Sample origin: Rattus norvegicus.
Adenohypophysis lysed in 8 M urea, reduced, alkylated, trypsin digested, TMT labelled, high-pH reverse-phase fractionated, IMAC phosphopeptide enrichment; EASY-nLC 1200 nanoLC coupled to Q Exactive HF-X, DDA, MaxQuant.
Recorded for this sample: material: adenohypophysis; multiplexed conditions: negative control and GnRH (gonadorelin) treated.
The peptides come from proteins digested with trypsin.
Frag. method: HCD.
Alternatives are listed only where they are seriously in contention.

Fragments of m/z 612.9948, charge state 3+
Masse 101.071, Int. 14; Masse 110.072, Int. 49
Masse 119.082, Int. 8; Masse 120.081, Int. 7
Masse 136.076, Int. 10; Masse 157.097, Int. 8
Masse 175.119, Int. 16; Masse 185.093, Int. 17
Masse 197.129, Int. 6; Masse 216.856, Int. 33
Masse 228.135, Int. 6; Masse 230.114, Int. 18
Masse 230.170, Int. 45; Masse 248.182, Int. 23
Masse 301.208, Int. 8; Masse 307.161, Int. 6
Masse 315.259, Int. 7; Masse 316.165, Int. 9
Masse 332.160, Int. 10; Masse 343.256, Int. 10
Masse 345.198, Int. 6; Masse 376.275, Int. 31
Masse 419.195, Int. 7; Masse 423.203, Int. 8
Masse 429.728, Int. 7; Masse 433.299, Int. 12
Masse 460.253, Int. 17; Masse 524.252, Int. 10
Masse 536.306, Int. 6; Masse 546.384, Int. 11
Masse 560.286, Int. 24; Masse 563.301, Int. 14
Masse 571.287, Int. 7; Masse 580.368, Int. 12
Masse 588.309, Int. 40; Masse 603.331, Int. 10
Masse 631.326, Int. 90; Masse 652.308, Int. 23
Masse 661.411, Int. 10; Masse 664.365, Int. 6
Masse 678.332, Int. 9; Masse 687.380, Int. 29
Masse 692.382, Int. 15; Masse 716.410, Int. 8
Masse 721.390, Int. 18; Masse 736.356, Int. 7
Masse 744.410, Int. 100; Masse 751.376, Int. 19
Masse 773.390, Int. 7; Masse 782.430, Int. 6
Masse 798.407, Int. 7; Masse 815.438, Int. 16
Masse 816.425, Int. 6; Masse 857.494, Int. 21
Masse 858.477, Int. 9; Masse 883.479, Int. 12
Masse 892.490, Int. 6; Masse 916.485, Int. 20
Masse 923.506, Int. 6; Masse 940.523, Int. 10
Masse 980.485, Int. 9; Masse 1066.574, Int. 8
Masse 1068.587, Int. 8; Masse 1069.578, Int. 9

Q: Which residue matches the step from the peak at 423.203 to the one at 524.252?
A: The difference is 101.049, which corresponds to threonine (T), residue mass 101.048.

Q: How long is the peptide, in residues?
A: 14 amino acid residues.

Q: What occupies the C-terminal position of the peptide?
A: Arginine, R.

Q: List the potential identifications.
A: (+229.16)-DNTALLTQVQTTM(+15.99)R
Posterior probability: 0.99

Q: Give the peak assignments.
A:
- b5+, 744.410
- b4+, 631.326
- cleaved tag, 230.170
- y5-CH4SO+, 588.309
- y6-CH4SO+, 687.380
- b3+, 560.286
- y5+, 652.308
- b6+, 857.494
- y8-CH4SO+, 916.485
- y6+, 751.376
- y12+++, 460.253
- y7-CH4SO+, 815.438
- y1+, 175.119
- imm(Q), 101.071
- b7-H2O+, 940.523
- a4+, 603.331
- y4+, 524.252
- y8+, 980.485
- b8-NH3+, 1069.578
- a5+, 716.410
- b8-H2O+, 1068.587
- y3+, 423.203
- b1+, 345.198